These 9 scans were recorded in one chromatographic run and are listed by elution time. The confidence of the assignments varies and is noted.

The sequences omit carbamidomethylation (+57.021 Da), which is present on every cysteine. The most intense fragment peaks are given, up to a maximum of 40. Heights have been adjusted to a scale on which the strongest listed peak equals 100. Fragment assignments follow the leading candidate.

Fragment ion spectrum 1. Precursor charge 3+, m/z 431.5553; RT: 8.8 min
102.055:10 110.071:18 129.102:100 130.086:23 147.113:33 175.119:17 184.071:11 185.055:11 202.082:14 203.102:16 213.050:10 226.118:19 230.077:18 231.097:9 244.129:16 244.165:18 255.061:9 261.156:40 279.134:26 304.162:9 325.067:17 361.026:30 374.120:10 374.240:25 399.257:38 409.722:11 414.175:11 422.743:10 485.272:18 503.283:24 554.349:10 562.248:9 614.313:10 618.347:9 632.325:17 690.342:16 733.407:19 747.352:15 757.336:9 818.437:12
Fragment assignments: {"E immonium": 102.06, "y1": 175.12, "a2": 203.10, "b2": 231.10, "y2": 304.16, "y6^2": 409.72, "y4": 562.25, "y5": 690.34, "y6": 818.44}
Candidate peptides:
  TEMIKKEEER (confidence 90%)
Error: -0.1 ppm
Cleavages seen: 6 of 9
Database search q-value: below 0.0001
Species: Homo sapiens
Probably co-isolated: NDEELNK [z=2] - y1 147.11, b2 230.08, y2 261.16, y3 374.24, y4 503.28, y5 632.33, y6 747.35

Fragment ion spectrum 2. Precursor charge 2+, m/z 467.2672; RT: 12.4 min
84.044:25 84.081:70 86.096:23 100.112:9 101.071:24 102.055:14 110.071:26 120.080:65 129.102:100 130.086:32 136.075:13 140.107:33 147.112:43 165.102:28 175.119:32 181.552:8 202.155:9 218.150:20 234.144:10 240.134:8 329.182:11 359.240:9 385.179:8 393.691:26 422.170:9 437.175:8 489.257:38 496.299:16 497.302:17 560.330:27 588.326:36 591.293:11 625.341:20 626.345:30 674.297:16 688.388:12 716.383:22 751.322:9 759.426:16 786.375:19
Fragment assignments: {"Q-NH3 immonium": 84.04, "K-NH3 immonium": 84.08, "Q immonium": 101.07, "F immonium": 120.08, "y1-H2O": 129.10, "y1-NH3": 130.09, "y1": 147.11, "y2": 218.15, "y3-NH3": 329.18, "b5": 489.26, "a6": 560.33, "b6": 588.33, "a7": 688.39, "b7": 716.38}
Candidate peptides:
  RGGFAVQAK (confidence 99%)
Error: +0.7 ppm
Cleavages seen: 4 of 8
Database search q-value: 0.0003
Species: Homo sapiens

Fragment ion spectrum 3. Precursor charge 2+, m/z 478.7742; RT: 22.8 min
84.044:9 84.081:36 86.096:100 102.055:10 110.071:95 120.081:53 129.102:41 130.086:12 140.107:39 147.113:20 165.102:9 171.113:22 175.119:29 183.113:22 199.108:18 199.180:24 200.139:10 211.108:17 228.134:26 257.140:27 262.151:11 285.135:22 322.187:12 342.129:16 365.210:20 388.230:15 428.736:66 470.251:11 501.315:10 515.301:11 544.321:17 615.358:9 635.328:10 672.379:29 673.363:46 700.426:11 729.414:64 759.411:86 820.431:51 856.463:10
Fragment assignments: {"E-H2O immonium": 84.04, "K-NH3 immonium": 84.08, "L/I immonium": 86.10, "E immonium": 102.06, "y1-H2O": 129.10, "y1-NH3": 130.09, "y1": 147.11, "a2": 200.14, "b2-NH3": 211.11, "b2": 228.13, "PED internal": 342.13, "y6^2": 365.21, "y6": 729.41}
Candidate peptides:
  LNPEDIKK (confidence 90%)
Error: +0.0 ppm
Cleavages seen: 2 of 7
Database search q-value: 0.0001
Species: Homo sapiens
Probably co-isolated: TPSGNLVNR [z=2] - y1 175.12, b2 199.11, y3 388.23, y4 501.32, y5 615.36, y6 672.38, y7 759.41, y8 856.46

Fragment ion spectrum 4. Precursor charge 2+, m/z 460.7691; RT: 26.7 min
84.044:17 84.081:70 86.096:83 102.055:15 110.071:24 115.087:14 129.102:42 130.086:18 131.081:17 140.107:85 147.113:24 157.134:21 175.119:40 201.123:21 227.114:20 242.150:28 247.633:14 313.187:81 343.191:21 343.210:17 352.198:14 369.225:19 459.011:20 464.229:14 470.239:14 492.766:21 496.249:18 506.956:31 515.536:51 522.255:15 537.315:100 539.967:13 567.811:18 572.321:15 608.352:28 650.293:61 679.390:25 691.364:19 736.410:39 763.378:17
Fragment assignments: {"Q-NH3 immonium": 84.04, "K-NH3 immonium": 84.08, "L/I immonium": 86.10, "y1": 175.12, "b2": 242.15, "b3": 313.19, "y5": 608.35, "y6": 679.39}
Candidate peptides:
  QIAKAYAR (confidence 80%)

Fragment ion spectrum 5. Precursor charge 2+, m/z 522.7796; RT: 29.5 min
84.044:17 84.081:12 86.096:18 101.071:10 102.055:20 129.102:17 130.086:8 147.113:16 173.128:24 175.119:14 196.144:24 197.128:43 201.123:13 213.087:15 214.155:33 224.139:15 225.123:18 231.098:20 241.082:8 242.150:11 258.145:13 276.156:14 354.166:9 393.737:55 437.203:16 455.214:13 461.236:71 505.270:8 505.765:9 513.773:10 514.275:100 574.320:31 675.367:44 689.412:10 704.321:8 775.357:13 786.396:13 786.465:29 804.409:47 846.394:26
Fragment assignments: {"E-H2O immonium": 84.04, "K-NH3 immonium": 84.08, "L/I immonium": 86.10, "a1": 102.06, "y1": 175.12, "a2": 231.10, "b2-H2O": 241.08, "y6^2": 393.74, "prec-H2O^2": 513.77, "prec-NH3^2": 514.28, "y5": 689.41, "y6": 786.47}
Candidate peptides:
  EEPCLLKR (confidence 90%)
Error: +1.2 ppm
Cleavages seen: 3 of 7
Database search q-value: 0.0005
Probably co-isolated: QLETLGQEK [z=2] - y1 147.11, b2 242.15, y2 276.16, y4 461.24, y5 574.32, y6 675.37, y7 804.41

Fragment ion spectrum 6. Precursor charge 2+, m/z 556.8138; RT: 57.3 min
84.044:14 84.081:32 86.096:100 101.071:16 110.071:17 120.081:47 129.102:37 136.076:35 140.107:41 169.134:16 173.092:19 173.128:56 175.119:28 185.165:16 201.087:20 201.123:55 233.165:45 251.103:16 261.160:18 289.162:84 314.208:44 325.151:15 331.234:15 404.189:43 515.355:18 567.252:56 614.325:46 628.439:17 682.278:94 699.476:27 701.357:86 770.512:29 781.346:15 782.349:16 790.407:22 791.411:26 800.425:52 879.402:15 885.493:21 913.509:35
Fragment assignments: {"E-H2O immonium": 84.04, "L/I immonium": 86.10, "Q immonium": 101.07, "H immonium": 110.07, "F immonium": 120.08, "y1": 175.12, "y7": 885.49}
Candidate peptides:
  VQEAIIHFR (confidence 55%)
Probably co-isolated: IFQKGESPVDYDGGR [z=3] - b2 261.16, y3 289.16, y4 404.19, y5 567.25, y6 682.28, y7 781.35, b7 790.41

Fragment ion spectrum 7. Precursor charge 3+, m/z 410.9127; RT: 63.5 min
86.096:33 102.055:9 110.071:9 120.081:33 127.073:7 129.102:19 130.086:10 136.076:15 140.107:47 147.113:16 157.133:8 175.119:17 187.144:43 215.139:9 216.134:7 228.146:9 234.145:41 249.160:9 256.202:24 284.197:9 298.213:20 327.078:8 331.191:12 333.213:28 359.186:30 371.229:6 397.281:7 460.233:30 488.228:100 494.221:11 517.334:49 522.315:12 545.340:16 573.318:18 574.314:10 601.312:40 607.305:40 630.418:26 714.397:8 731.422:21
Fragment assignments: {"L/I immonium": 86.10, "a1": 102.06, "y1-H2O": 129.10, "y1-NH3": 130.09, "y1": 147.11, "MAR internal": 359.19, "y3-H2O": 371.23, "a4": 460.23, "b4": 488.23, "y4": 517.33, "a5": 573.32, "b5": 601.31, "y5": 630.42, "b6": 714.40}
Candidate peptides:
  EMARILKELK (confidence 90%)
Error: -0.2 ppm
Cleavages seen: 4 of 9
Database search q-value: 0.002
Species: Homo sapiens

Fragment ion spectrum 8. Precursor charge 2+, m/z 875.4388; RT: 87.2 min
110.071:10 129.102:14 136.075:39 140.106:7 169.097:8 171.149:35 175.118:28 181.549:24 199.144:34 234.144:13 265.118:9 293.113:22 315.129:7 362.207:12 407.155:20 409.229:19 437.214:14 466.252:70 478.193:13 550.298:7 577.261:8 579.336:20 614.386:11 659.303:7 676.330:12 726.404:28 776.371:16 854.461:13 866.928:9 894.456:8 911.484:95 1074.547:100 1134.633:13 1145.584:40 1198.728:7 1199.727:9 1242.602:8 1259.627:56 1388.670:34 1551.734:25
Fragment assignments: {"H immonium": 110.07, "Y immonium": 136.08, "a2": 171.15, "y1": 175.12, "b2": 199.14, "YE-CO internal": 265.12, "YE internal": 293.11, "ENA internal": 315.13, "b3": 362.21, "YEN internal": 407.16, "y3": 409.23, "y4": 466.25, "YENA internal": 478.19, "y5": 579.34, "b6-NH3": 659.30, "b6": 676.33, "y6": 726.40, "y13^2": 776.37, "y7": 854.46, "prec-NH3^2": 866.93, "y8-NH3": 894.46, "y8": 911.48, "y9": 1074.55, "y10": 1145.58, "y11-NH3": 1242.60, "y11": 1259.63, "y12": 1388.67, "y13": 1551.73}
Candidate peptides:
  VVYENAYGQFIGPHR (confidence 99%)
Error: -0.2 ppm
Cleavages seen: 12 of 14
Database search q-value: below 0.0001
Species: Homo sapiens

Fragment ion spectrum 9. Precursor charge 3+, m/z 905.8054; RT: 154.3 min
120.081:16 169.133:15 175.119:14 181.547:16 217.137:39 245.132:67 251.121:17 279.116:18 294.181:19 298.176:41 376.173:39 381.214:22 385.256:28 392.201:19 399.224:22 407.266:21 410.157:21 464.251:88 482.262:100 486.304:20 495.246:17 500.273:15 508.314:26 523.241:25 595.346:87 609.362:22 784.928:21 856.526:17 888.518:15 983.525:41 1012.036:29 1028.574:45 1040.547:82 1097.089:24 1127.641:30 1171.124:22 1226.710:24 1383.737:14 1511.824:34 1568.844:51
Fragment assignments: {"F immonium": 120.08, "y1": 175.12, "a2": 217.14, "b2": 245.13, "MF-CO internal": 251.12, "MF internal": 279.12, "b3": 376.17, "y3": 385.26, "MFI internal": 392.20, "MMF internal": 410.16, "y4": 486.30, "a4": 495.25, "b4": 523.24, "y15^2": 784.93, "y7": 856.53, "y19^2": 983.53, "y20^2": 1012.04, "y9": 1028.57, "y21^2": 1040.55, "y22^2": 1097.09, "y10": 1127.64, "y11": 1226.71, "y14": 1511.82, "y15": 1568.84}
Candidate peptides:
  IMMFIGGPATQGPGMVVGDELKTPIR (confidence 99%)
Error: -0.5 ppm
Cleavages seen: 15 of 25
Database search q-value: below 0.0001
Species: Homo sapiens

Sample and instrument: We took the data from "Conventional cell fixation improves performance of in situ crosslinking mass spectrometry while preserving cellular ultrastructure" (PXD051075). The study's record names Escherichia coli and Homo sapiens. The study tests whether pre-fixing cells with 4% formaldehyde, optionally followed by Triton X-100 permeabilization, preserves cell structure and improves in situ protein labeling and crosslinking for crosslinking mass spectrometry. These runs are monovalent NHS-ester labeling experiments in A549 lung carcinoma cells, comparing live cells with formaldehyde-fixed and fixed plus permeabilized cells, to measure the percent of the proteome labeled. Sample conditions: strain: A549; material: cells; treatment: 4% formaldehyde fixation; dose: 1 mM labeling reagent; time: 30 min labeling; medium: Ham's F-12K with 10% FBS. enzyme=trypsin. Instrument and fragmentation method: Orbitrap Eclipse, HCD.